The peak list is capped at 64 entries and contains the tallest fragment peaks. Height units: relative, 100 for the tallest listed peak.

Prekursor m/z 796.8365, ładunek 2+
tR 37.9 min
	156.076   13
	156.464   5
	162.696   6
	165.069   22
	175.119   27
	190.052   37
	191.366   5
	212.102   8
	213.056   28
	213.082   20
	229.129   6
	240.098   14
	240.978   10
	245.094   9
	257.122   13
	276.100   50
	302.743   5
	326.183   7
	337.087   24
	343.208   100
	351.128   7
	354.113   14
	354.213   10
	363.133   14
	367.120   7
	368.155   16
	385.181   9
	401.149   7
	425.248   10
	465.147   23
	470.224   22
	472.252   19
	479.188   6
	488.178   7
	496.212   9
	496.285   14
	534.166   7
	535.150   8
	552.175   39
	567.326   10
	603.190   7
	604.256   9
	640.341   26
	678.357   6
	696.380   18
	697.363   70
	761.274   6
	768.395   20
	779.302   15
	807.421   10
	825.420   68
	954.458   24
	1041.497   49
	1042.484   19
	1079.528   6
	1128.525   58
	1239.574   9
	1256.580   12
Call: (ac)-M(ox)M(ox)QSSEGAGPAEPAR 0.99
Intensity explained: 65%
Species: Chlamydomonas reinhardtii
Neutral mass: 1591.658 Da
Ions assigned: 343.208 y3; 697.363 y7; 825.420 y9; 1128.525 y12; 276.100 int. M(ox)Q; 1041.497 y11; 552.175 b4; 190.052 b1; 175.119 y1; 640.341 y6; 954.458 y10; 337.087 b2; 465.147 b3; 768.395 y8; 472.252 y4; 363.133 int. M(ox)QS; 1256.580 y13; 1239.574 y13-NH3; 535.150 b4-NH3; 326.183 y3-NH3; 401.149 b3-CH4SO; 534.166 b4-H2O; 488.178 b4-CH4SO; 229.129 y2-NH3; 761.274 b7-CH4SO

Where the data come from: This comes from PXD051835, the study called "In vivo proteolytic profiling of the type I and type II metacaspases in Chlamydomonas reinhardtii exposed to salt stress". Organism: Chlamydomonas reinhardtii. The study maps in vivo protease substrates of the two metacaspases (type I and type II) of the green alga Chlamydomonas reinhardtii under standard conditions and salt stress. Wild type and each metacaspase mutant were differentially labelled at protein N-termini, mixed 1:1, and N-terminal peptides enriched, giving four mixed samples (two mutants by two conditions). Proteolytic enzyme: trypsin. MS/MS on Q Exactive HF, fragmentation by HCD.